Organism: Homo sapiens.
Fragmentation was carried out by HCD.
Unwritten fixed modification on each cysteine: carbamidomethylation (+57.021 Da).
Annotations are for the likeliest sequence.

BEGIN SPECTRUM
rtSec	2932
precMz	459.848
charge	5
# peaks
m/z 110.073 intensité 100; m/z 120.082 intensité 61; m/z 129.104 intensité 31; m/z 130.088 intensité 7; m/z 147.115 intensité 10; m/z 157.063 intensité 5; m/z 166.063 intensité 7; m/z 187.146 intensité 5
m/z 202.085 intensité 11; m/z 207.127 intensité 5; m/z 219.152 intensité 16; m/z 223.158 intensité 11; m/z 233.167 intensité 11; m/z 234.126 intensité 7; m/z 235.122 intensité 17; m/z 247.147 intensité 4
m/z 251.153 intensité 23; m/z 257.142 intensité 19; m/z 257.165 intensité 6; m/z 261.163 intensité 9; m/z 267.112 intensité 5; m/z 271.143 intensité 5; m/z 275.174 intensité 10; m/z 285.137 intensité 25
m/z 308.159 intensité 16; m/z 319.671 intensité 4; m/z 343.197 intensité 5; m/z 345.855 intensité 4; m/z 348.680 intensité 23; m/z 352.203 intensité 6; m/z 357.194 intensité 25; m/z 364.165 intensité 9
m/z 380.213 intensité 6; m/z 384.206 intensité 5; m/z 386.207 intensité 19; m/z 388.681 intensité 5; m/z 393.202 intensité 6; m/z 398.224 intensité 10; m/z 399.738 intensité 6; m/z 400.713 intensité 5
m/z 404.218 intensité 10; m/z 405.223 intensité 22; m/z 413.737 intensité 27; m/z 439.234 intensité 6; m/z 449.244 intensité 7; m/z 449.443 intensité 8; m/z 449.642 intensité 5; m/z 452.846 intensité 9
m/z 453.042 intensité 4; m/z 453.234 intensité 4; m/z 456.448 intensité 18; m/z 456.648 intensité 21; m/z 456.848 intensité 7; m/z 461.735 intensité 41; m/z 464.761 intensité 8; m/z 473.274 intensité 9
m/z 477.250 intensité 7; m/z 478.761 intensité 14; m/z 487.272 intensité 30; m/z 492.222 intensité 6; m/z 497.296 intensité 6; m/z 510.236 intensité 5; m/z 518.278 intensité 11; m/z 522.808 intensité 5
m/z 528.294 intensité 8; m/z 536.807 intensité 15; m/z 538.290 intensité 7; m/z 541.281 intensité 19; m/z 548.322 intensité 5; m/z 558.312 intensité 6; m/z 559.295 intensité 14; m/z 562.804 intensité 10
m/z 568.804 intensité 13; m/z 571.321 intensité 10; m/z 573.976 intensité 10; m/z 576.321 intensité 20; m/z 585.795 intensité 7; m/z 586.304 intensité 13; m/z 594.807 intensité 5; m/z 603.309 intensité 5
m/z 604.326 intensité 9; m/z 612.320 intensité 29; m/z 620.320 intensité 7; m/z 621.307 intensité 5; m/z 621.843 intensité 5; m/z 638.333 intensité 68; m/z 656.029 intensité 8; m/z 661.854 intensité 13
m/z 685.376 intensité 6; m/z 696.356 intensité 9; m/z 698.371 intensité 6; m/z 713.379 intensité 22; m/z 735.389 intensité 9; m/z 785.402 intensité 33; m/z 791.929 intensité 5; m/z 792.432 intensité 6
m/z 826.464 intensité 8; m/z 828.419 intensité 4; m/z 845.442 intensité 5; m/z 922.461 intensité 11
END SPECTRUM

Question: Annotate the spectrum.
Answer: y1 (147.115), y2 (275.174), y3 (404.218), y4 (541.281), y4(2+) (271.143), y5 (638.333), y5(2+) (319.671), y6 (785.402), y6(2+) (393.202), y7 (922.461), y7(2+) (461.735), y7(3+) (308.159), y8(2+) (518.278), y8(3+) (345.855), y9(2+) (568.804), y10(2+) (612.320), y11(2+) (661.854), y12(2+) (735.389), y13(2+) (791.929), y13(3+) (528.294), y14(3+) (573.976), y16(3+) (656.029), b4 (477.250), b5 (576.321), b6 (713.379), b6(2+) (357.194), b7 (826.464), b7(2+) (413.737), b8(2+) (487.272), b9(2+) (536.807), y1-H2O (129.104), y1-NH3 (130.088), y2-H2O (257.165), y3-H2O (386.207), y5-H2O (620.320), y5-NH3 (621.307), y10-H2O(2+) (603.309), b5-H2O (558.312), b5-NH3 (559.295), b6-NH3 (696.356), b6-NH3(2+) (348.680), b7-NH3(2+) (405.223), b8-NH3(2+) (478.761), b10-H2O(2+) (571.321), b11-H2O(2+) (621.843), a5 (548.322), precursor-NH3(5+) (456.448), internal-SN (202.085), internal-PH-CO (207.127), internal-FV-CO (219.152), internal-HL-CO (223.158), internal-LF-CO (233.167), internal-PH (235.122), internal-FV (247.147), internal-HL (251.153), internal-HF-CO (257.142), internal-LF (261.163), internal-HE (267.112), internal-HF (285.137), internal-TLH (352.203), internal-PHE (364.165), internal-FVH (384.206), internal-HLF (398.224), internal-STLH (439.234), internal-PHEQ (492.222), internal-FVHL (497.296), immonium H (110.073), immonium F (120.082), precursor-NH3(5+) iso1 (456.648), precursor-NH3(5+) iso2 (456.848), y13(2+) iso1 (792.432)

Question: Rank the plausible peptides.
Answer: KSNFVHLFVSTLHFPHEQK - 99%

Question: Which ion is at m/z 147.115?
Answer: The annotation at m/z 147.115 is y1, which stands for the last residue (K), charge 1+.